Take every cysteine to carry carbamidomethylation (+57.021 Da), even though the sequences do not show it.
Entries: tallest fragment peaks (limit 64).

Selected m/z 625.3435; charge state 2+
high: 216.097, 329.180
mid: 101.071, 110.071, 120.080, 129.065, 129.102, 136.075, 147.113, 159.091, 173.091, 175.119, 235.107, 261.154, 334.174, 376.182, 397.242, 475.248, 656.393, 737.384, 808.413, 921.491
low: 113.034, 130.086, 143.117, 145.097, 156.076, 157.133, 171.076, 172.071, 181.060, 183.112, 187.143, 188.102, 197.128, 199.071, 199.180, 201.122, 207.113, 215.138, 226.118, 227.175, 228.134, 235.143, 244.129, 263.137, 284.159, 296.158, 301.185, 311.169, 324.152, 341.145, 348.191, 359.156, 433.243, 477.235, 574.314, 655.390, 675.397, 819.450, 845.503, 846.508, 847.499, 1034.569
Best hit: TNLIAYVVDNK
Reliability: 99%
Also possible: none
PTMs: none
Elemental formula: C56H92N14O18
Theoretical neutral mass: 1248.6714 Da
Precursor mass error: +0.8 ppm
Matched intensity: 63%
Cleavages seen: 9 of 10
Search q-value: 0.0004
Measured neutral mass: 1248.672 Da
Stretches of unproven order: T1-N2
Assigned peaks: 129.102 is y1-H2O | 130.086 is y1-NH3 | 136.075 is immonium Y | 147.113 is y1 | 188.102 is a2 | 199.071 is b2-NH3 | 199.180 is internal LI-CO | 207.113 is internal AY-CO | 216.097 is b2 | 227.175 is internal LI | 228.134 is internal NL | 235.107 is internal AY | 235.143 is internal YV-CO | 244.129 is y2-NH3 | 261.154 is y2 | 263.137 is internal YV | 301.185 is a3 | 311.169 is b3-H2O | 329.180 is b3 | 334.174 is internal AYV | 348.191 is internal IAY | 359.156 is y3-NH3 | 376.182 is y3 | 433.243 is internal AYVV | 475.248 is y4 | 477.235 is internal YVVD | 574.314 is y5 | 737.384 is y6 | 808.413 is y7 | 921.491 is y8 | 1034.569 is y9

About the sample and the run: Proteolysis was carried out with trypsin. Tandem mass spectra were obtained on Q Exactive. Peaks come from MaxQuant's processed lists, in which most multiply charged fragments are given as 1+.